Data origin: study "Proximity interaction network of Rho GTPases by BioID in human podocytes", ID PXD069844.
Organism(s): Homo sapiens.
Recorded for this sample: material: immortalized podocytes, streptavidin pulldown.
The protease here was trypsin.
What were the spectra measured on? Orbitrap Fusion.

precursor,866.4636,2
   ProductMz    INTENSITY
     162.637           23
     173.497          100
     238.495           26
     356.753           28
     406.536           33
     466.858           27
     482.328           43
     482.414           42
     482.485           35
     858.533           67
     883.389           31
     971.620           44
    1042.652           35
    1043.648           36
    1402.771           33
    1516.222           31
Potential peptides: {"ESLC(cm)QAALGLILK(cm)EK": "35%"}
Assigned peaks: 858.53 y7, 971.62 y8, 1042.65 y9, 1043.65 y9 M+1, 1402.77 y12